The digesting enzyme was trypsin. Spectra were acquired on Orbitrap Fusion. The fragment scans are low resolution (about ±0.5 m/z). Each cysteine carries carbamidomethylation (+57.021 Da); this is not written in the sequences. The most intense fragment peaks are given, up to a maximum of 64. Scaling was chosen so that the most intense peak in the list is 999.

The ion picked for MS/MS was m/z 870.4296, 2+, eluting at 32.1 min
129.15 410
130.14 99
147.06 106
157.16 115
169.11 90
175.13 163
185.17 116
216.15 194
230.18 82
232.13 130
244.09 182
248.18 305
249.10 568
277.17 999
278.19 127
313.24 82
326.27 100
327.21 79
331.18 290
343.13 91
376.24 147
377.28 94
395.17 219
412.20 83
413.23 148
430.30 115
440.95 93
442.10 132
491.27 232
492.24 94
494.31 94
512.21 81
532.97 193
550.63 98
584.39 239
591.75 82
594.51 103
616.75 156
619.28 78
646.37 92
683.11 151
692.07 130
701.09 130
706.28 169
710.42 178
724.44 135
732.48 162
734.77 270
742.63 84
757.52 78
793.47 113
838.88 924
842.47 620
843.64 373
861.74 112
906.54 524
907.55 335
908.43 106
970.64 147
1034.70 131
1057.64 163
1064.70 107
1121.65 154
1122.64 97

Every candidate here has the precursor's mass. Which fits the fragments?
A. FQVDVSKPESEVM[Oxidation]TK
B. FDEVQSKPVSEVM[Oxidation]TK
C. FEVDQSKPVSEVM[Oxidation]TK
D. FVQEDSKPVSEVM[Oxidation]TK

C
How many b and y ions does each candidate match? 9 for A, 11 for B, 15 for C and 11 for D.

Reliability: 0.99
What each peak is: [(129.15, "y1-H2O"), (147.06, "y1"), (230.18, "y2-H2O"), (248.18, "y2"), (249.10, "a2"), (277.17, "b2"), (376.24, "b3"), (395.17, "y3"), (491.27, "b4"), (492.24, "b4 M+1"), (494.31, "y4"), (619.28, "b5"), (683.11, "y12²⁺"), (706.28, "b6"), (710.42, "y6"), (732.48, "y13²⁺"), (861.74, "parent-H2O²⁺"), (906.54, "y8"), (907.55, "y8 M+1"), (1034.70, "y9"), (1121.65, "y10"), (1122.64, "y10 M+1")]